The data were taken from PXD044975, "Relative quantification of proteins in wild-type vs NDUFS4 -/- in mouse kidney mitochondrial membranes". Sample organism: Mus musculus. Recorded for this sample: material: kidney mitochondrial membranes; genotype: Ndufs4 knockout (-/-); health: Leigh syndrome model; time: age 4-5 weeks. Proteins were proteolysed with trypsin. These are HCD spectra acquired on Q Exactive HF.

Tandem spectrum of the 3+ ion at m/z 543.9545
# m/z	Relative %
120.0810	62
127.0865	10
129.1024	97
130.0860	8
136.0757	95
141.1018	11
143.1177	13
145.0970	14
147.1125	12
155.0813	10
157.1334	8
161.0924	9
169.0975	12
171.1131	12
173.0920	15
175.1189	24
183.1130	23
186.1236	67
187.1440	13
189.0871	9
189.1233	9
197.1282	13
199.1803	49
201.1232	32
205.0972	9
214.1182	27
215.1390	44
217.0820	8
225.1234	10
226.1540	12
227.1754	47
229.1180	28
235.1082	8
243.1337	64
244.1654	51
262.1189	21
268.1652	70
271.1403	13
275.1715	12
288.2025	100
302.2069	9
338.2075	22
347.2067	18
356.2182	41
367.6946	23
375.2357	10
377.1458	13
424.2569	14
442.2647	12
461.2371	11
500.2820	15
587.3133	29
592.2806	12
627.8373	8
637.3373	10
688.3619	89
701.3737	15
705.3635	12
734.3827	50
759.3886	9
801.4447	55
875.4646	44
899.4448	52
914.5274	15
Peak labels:
120.0810 → imm(F)
129.1024 → y1-H2O
130.0860 → y1-NH3
147.1125 → y1
201.1232 → a2
226.1540 → y2-H2O
229.1180 → b2
244.1654 → y2
424.2569 → y4-H2O
442.2647 → y4
627.8373 → y13²⁺
701.3737 → y14²⁺
899.4448 → y9
Assignment: IDFGGLKPSGSEPTPK - high
Bond coverage: 6 of 15
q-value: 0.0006
Protein's organism: Mus musculus
Measured neutral mass: 1628.842 Da
Specificity: one end was not made by the enzyme
Order not fixed by the main ion series: I1-D2, G4-K7, P8-E12, P13-T14